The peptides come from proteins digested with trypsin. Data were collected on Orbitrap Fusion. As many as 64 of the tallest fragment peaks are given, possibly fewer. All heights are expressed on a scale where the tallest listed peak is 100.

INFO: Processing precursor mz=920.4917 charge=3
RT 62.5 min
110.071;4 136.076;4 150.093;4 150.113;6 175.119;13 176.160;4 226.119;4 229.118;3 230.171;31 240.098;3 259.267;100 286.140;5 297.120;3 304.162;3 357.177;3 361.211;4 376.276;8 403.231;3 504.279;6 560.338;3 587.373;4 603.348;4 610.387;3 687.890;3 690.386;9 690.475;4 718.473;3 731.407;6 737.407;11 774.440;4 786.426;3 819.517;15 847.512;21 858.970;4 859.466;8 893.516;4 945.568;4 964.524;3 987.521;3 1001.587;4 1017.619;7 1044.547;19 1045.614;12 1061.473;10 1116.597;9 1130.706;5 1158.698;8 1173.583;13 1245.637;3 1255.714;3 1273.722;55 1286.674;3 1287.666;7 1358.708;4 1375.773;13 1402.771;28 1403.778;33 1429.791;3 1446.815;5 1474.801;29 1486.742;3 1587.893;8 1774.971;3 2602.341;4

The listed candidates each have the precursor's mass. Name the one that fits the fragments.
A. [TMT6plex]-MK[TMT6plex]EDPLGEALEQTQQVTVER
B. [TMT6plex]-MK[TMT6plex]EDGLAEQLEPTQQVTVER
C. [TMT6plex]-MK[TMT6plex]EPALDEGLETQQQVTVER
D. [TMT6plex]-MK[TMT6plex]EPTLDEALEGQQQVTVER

D, sequence [TMT6plex]-MK[TMT6plex]EPTLDEALEGQQQVTVER.

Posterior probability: 99%
Fragment annotation: b7 1273.722; b8 13C 1403.778; cleaved tag 230.171; b8 1402.771; b3 847.512; y9 1044.547; a3 819.517; y1 175.119; y10 1173.583; b5 1045.614; b9++ 737.407; y7 859.466; b6 1158.698; a5 1017.619; y6 731.407; y4 504.279; a6 1130.706; y5 603.348; b1 361.211; a2 690.475; y3 403.231; y2 304.162; y8 987.521; b7-H2O 1255.714; y11 1286.674; y13 1486.742; b2 718.473